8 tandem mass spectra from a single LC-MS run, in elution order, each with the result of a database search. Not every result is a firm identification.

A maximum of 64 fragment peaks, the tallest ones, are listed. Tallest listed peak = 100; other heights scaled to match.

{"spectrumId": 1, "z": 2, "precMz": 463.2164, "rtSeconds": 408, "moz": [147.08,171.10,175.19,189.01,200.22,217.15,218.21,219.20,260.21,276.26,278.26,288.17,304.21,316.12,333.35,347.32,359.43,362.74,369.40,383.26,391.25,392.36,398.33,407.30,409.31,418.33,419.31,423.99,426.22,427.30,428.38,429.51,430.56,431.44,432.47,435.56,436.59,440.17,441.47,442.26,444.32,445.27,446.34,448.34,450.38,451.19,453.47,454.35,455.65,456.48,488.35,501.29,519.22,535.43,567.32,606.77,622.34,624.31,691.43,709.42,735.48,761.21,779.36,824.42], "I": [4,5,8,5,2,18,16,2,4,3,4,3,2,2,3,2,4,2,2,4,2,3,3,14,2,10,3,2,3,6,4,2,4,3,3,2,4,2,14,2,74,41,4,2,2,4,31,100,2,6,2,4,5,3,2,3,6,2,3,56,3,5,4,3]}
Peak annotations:
y1 +K 147.08
y3 +PY 407.30
y5 +SQ 622.34
y6 +S 709.42
y7 +D 824.42
b2 +TD 217.15
b5 +SSQ 519.22
b7 +PY 779.36
y6-H2O 691.43
b5-H2O 501.29
prec-H2O^2 454.35
Match: TDSSQPYK (probable, 90%)
PTMs: none; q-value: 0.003; Residues whose order the peaks leave open: S4-Q5, P6-Y7

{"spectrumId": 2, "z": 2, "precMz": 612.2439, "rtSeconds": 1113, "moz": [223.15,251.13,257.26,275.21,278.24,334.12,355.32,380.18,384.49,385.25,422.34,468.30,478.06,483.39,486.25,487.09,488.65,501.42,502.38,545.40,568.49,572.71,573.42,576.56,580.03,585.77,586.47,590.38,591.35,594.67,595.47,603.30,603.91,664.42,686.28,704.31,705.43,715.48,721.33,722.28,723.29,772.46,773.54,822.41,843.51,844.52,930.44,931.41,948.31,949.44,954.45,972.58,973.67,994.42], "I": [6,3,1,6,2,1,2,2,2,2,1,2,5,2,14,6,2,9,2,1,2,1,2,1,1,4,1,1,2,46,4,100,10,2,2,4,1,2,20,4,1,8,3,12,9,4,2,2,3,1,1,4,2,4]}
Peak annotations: -
Match: no reliable match

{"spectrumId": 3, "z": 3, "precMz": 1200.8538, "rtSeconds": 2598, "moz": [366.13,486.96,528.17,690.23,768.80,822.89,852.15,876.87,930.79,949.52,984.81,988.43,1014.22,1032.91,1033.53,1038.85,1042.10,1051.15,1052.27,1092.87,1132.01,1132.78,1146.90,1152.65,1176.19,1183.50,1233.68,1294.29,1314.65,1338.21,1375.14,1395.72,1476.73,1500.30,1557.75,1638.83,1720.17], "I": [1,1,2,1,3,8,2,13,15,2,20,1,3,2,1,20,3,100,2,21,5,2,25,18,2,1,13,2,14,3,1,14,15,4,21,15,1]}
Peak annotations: -
Match: unknown

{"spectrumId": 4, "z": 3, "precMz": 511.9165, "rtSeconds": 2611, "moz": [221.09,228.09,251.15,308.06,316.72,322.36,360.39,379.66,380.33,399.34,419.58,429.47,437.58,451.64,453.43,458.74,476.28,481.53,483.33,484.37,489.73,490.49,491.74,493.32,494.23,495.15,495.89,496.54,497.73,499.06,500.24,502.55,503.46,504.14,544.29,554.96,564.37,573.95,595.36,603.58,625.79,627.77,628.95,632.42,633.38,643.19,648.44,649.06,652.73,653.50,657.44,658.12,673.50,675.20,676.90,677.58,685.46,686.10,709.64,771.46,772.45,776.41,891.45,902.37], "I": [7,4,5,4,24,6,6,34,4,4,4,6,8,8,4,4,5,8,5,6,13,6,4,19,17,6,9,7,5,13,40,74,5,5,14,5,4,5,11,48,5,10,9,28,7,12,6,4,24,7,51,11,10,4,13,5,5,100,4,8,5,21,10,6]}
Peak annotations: -
Match: no peptide assigned

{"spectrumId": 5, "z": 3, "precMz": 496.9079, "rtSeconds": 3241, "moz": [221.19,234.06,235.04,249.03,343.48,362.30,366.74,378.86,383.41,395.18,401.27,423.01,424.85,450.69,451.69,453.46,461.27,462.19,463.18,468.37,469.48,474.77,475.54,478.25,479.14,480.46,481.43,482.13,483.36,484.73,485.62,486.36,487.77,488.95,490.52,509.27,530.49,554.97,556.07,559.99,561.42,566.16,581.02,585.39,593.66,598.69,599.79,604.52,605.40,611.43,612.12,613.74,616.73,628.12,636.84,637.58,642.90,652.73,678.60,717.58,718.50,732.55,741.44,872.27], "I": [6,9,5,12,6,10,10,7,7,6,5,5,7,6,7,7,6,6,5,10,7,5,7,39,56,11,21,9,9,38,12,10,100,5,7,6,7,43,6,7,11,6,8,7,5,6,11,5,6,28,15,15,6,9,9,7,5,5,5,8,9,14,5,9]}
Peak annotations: -
Match: no peptide assigned

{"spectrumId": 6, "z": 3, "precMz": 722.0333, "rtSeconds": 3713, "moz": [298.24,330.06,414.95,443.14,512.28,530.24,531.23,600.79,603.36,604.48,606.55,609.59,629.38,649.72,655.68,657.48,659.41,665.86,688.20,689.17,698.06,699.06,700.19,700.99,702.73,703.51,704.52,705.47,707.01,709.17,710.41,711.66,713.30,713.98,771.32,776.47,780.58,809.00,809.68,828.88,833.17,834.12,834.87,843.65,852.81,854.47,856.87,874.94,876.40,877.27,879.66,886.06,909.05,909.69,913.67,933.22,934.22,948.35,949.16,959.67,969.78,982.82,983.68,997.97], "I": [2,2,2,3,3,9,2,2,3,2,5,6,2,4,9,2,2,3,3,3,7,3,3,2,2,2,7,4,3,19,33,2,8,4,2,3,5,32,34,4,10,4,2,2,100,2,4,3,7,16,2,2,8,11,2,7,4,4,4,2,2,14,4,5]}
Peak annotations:
y15^2 809.00
y16^2 +S 852.81
y17^2 +L 909.05
y18^2 +F 982.82
y18^3 655.68
b5-H2O 530.24
b5-H2O isotope 531.23
Match: EAFLSGDQVDGDNVESLIKK (probable, 90%)
PTMs: none; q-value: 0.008; Residues whose order the peaks leave open: E1-A2, G6-K20

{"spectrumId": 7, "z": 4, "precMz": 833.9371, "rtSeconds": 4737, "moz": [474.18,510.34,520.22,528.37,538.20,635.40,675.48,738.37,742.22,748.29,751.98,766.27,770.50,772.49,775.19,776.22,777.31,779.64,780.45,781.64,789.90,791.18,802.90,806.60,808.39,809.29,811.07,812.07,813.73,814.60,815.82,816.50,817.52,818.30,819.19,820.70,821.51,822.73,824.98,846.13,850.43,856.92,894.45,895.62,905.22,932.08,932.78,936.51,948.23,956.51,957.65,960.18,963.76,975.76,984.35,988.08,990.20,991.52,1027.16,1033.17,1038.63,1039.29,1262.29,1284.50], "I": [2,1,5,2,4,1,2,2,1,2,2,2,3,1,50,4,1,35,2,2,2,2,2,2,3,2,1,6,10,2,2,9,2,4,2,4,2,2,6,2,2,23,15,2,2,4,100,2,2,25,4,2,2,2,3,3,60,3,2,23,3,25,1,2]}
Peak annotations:
y22^3 856.92
y23^3 +L 894.45
y24^3 +D 932.78
y25^3 +A 956.51
y26^3 +T 990.20
y27^3 +M[Oxidation] 1039.29
b5 538.20
b7 +DL 766.27
b5-H2O 520.22
Match: AFM[Oxidation]TADLPNELIELLEKIVLDSSVFSEHR (probable, 85%)
PTMs: oxidation on M3; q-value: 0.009; Residues whose order the peaks leave open: A1-F2, P8-R29

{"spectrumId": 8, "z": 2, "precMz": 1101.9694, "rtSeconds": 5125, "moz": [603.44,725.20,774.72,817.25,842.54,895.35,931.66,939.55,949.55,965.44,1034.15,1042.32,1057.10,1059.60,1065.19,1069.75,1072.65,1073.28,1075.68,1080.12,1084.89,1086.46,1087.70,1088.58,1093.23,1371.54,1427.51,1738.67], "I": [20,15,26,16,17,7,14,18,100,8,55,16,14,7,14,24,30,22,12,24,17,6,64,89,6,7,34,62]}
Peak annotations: -
Match: no peptide assigned

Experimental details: The sample is from Magallana gigas. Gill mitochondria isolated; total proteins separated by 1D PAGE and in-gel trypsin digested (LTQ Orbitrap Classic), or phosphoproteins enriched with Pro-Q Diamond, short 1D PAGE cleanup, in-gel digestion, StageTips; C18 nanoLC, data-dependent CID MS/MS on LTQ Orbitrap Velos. Sample details: material: gill mitochondria. Enzymatic digestion was performed using trypsin. Fragmentation used: CID. Fragment masses are of low resolution, good to about 0.5 m/z.